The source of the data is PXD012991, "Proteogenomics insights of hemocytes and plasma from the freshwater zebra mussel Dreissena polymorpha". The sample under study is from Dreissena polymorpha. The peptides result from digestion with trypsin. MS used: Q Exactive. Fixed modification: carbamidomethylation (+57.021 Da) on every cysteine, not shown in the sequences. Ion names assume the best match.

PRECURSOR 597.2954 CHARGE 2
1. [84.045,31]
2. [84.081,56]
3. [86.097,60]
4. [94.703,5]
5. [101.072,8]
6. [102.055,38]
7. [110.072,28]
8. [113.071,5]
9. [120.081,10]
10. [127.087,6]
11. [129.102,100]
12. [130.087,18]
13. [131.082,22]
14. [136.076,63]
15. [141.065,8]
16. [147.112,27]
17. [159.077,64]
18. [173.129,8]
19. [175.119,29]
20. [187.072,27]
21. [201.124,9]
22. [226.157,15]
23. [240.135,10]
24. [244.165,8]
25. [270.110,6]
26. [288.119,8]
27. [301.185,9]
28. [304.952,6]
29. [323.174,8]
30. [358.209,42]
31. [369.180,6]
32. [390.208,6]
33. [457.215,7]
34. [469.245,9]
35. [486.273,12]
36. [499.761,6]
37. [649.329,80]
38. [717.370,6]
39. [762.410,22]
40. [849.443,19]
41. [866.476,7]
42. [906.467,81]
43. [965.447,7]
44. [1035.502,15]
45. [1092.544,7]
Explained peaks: 84.045 [imm E-18] | 84.081 [imm K-17] | 86.097 [imm L/I] | 101.072 [imm Q] | 102.055 [imm E] | 129.102 [y1-18] | 130.087 [y1-17] | 131.082 [a2] | 136.076 [imm Y] | 141.065 [b2-18] | 147.112 [y1] | 159.077 [b2] | 173.129 [internal SI-28] | 187.072 [internal GE] | 201.124 [internal SI] | 226.157 [y2-18] | 244.165 [y2] | 270.110 [b3-18] | 288.119 [b3] | 301.185 [y3] | 358.209 [y4] | 469.245 [y5-17] | 486.273 [y5] | 649.329 [y6] | 762.410 [y7] | 849.443 [y8] | 906.467 [y9] | 1035.502 [y10] | 1092.544 [y11]
Potential peptides:
1. TGEGSIYQGGPK (99%)
PTMs: none | Elemental formula: C51H80N14O19 | Error: +3.2 ppm | Explained intensity: 85% | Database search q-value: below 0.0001 | Organism: Dreissena polymorpha | Precursor neutral mass: 1192.576 Da